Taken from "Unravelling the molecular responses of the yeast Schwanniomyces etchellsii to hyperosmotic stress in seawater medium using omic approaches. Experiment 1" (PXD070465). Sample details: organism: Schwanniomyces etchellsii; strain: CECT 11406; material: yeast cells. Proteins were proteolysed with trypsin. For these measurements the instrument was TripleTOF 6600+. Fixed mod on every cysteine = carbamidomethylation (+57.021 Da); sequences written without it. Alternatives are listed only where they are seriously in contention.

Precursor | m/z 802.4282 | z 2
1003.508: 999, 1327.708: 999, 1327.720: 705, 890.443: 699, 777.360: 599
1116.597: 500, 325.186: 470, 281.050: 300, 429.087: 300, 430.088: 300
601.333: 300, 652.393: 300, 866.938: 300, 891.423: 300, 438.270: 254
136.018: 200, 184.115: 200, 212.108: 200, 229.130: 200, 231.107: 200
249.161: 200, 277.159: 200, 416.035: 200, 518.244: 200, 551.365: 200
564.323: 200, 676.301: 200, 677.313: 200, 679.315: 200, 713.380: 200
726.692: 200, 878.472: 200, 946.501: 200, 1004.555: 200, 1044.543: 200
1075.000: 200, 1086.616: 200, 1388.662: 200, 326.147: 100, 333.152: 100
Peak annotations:
y5	518.24
y7	676.30
y8	777.36
y9	890.44
y10	1003.51
y11	1116.60
y13	1327.71
b2	277.16
b5	601.33
b10	1086.62
a2	249.16
internal PNI	325.19
internal PNII	438.27
Possible sequences:
1. LYPNIIITGTPGCGK	0.99
Mods: only the fixed ones; Elemental formula: C72H118N18O21S; Monoisotopic mass: 1602.8440 Da; Precursor mass error: -1.3 ppm; Bond coverage: 7 of 14; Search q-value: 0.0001; Order not fixed by the main ion series: L1-Y2, P3-N4, G9-T10, P11-K15